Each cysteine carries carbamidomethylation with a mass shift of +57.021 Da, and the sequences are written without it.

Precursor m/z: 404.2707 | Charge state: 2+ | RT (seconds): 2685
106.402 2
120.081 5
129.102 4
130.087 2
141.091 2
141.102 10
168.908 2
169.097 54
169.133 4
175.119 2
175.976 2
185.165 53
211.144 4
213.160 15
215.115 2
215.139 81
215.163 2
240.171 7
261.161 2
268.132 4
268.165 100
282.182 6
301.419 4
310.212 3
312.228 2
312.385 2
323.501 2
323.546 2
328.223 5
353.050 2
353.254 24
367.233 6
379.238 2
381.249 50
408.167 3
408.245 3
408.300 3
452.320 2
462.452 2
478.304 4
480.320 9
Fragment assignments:
mz,ion
141.102,int PA-CO
169.097,int PA
185.165,a2
211.144,int LP
213.160,b2
215.139,y2
268.165,int PAV
282.182,int LPA
310.212,b3
328.223,y3
353.254,a4
381.249,b4
452.320,a5
478.304,int PAVLP
480.320,b5
Putative peptide: VLPAVLPV 90%
Modifications: none
Calculated monoisotopic mass: 806.5266 Da
Mass error: +0.3 ppm
Cleavages seen: 5 of 7
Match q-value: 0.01

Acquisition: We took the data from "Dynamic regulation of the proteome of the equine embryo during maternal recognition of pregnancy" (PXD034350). Sampled organism(s): Equus caballus. Sample conditions: material: embryo (conceptus). The enzyme used for digestion was trypsin. Setup: Q Exactive HF, HCD.